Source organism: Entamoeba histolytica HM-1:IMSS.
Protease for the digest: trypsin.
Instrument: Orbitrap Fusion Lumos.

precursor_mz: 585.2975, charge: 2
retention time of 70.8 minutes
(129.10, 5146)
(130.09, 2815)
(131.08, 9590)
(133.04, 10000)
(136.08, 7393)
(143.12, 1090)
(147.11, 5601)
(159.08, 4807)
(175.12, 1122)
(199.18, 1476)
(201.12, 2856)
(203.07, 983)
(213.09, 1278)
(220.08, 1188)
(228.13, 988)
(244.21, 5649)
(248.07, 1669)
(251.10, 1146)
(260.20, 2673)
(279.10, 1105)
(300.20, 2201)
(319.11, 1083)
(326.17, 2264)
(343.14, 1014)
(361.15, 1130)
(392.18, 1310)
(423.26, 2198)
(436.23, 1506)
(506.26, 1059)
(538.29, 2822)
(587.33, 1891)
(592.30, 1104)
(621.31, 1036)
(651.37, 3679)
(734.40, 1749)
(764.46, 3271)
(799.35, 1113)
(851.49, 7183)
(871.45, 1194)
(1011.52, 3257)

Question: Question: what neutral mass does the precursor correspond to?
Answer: Computed: 1168.580 Da. Method: (m/z − 1.00728) × 2.

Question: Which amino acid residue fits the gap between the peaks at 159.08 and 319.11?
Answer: It works out to 160.03, which fits cysteine (C) with carbamidomethylation (residue mass 160.03).

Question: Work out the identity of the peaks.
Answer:
imm(C(cam))	133.04
a_2	131.08
imm(Y)	136.08
y_7	851.49
y_1	147.11
y_1-H2O	129.10
b_2	159.08
y_5	651.37
y_6	764.46
y_8	1011.52
internal SL	201.12
y_4	538.29
y_1-NH3	130.09
y_2	260.20
y_3	423.26
internal C(+57.02)S	248.07
internal LDY	392.18
internal C(+57.02)S-CO	220.08
internal DY-CO	251.10
internal C(+57.02)SL	361.15
internal DY	279.10
b_3	319.11
y_8^2	506.26
internal C(+57.02)SL-H2O	343.14

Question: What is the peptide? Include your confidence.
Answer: SAC(+57.02)SLLDYIK
Certainty: 99%

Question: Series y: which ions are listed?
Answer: y1, y2, y3, y4, y5, y6, y7 and y8.

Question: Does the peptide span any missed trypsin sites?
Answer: No.